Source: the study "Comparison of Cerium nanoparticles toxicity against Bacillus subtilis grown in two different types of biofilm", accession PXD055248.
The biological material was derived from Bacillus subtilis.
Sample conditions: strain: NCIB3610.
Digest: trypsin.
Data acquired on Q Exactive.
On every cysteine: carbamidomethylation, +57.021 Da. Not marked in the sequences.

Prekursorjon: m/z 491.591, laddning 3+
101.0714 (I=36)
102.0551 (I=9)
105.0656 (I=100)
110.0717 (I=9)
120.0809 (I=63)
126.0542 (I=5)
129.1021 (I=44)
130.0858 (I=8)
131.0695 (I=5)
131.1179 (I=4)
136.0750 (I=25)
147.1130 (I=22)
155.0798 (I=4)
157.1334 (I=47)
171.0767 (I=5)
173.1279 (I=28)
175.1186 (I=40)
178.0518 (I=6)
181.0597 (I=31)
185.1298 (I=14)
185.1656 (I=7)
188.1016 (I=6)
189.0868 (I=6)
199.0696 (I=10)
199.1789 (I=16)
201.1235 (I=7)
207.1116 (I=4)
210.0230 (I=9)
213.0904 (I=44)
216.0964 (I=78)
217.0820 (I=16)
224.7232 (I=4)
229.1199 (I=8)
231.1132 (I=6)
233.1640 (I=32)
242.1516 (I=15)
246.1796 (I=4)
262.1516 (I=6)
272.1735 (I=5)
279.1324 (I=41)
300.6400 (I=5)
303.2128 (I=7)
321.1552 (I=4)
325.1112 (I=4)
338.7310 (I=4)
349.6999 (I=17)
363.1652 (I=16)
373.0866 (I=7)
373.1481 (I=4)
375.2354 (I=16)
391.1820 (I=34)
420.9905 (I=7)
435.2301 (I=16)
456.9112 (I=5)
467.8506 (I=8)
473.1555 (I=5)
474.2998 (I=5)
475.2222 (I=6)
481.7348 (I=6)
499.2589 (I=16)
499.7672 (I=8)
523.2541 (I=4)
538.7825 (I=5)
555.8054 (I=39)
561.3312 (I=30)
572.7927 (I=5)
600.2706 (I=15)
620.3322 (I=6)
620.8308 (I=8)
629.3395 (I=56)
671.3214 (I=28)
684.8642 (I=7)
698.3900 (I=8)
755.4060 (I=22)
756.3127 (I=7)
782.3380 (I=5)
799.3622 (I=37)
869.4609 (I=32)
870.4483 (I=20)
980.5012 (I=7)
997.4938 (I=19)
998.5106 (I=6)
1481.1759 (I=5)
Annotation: 101.0714 [immonium Q] | 110.0717 [immonium H] | 120.0809 [immonium F] | 175.1186 [y1+] | 188.1016 [a2+] | 199.0696 [b2-NH3+] | 216.0964 [b2+] | 262.1516 [y2+] | 349.6999 [y6++] | 363.1652 [b3+] | 375.2354 [y3+] | 435.2301 [y8++] | 474.2998 [y4+] | 499.2589 [y9++] | 555.8054 [y10++] | 561.3312 [y5+] | 620.3322 [y11-H2O++] | 620.8308 [y11-NH3++] | 629.3395 [y11++] | 684.8642 [y12-NH3++] | 698.3900 [y6+] | 755.4060 [y7+] | 869.4609 [y8+] | 980.5012 [y9-NH3+]
Proposed peptides:
1. SQFLQNGHSVLSR - almost certain
Theoretical neutral mass: 1471.7532 Da | Bonds covered: 11 of 12 | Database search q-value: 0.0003 | Protein: Leucine dehydrogenase (yqiT, P54531) | Measured neutral mass: 1471.751 Da | Residues whose order the peaks leave open: S1-Q2